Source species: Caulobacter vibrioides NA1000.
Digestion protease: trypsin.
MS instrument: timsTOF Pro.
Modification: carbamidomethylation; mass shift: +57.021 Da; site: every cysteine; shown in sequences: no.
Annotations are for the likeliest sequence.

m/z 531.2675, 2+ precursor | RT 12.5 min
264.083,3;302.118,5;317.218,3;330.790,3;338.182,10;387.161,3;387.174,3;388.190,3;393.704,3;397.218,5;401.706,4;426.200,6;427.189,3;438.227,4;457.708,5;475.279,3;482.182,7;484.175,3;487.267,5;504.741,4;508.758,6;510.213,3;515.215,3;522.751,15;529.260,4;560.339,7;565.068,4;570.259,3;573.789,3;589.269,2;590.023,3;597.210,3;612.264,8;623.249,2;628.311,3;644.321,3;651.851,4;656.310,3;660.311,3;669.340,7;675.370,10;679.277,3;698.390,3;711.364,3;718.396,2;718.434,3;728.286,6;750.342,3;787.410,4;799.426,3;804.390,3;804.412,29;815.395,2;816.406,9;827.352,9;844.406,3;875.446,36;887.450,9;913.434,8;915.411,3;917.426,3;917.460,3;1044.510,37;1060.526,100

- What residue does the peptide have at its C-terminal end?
  K = lysine.

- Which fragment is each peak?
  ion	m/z
y3+ +VAK	317.218
y5+ +KD	560.339
y6+ +D	675.370
y6++	338.182
y7+ +E	804.412
y8+ +A	875.446
y8++	438.227
b3+ +WAE	387.161
b8+	915.411
y7-H2O++	393.704
b4-H2O+	484.175
b6-NH3+	728.286
b7-NH3+	827.352
parent-NH3++	522.751

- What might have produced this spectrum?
  WAEDKDVAK (secure, 99%)

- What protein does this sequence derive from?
  Pentapeptide repeats containing protein (CCNA_01968, A0A0H3CAS8), residues 25 to 33.